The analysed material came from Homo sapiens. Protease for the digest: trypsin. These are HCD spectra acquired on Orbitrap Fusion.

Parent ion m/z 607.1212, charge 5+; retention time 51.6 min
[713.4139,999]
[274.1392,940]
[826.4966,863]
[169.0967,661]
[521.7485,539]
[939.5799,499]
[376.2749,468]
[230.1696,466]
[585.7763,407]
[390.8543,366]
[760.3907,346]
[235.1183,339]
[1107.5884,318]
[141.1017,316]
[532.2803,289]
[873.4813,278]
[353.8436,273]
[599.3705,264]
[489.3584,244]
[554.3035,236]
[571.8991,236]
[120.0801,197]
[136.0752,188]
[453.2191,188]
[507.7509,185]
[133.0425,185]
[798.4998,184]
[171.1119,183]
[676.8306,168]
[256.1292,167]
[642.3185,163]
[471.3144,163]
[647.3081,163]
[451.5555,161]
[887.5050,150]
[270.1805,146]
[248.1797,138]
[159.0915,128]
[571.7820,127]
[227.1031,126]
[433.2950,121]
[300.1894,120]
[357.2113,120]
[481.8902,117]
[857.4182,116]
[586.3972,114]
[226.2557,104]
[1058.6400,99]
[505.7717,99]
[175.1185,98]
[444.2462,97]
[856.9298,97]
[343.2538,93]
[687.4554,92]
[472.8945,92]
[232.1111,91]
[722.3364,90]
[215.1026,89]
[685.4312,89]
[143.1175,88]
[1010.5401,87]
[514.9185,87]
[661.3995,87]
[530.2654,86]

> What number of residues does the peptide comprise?
It has 25 residues.

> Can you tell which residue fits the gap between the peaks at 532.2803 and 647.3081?
Gap 115.0278: aspartate (D), residue mass 115.0269.

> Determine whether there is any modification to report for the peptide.
Yes, the peptide has a TMT 6/10/11-plex tag on the N-terminus, carbamidomethylation on C3 and carbamidomethylation on C9.

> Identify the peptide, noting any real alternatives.
[TMT6plex]-RTC[Carbamidomethyl]EEHQLC[Carbamidomethyl]VVAVLPHILDTGAAGR
Match confidence: firm, 99%
Other candidates: none

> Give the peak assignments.
133.0425 immonium C(cam), 175.1185 y1, 230.1696 cleaved tag, 270.1805 internal VVA, 390.8543 b7 3+, 453.2191 b5 2+, 481.8902 b9 3+, 505.7717 y10 2+, 514.9185 b10 3+, 521.7485 b6 2+, 532.2803 y6, 554.3035 y11 2+, 585.7763 b7 2+, 642.3185 b8 2+, 647.3081 y7, 722.3364 b9 2+, 760.3907 y8, 856.9298 b12 2+, 873.4813 y9, 1010.5401 y10, 1107.5884 y11

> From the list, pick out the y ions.
y1, y6, y7, y8, y9, y10 and y11.

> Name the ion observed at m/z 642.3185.
m/z 642.3185 = b8 2+; the first 8 residues (RTCEEHQL), charge 2+.

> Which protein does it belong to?
Protein disulfide-isomerase A6 (PDIA6, Q15084), residues 289 to 313.

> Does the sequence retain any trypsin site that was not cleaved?
1 missed: after R1.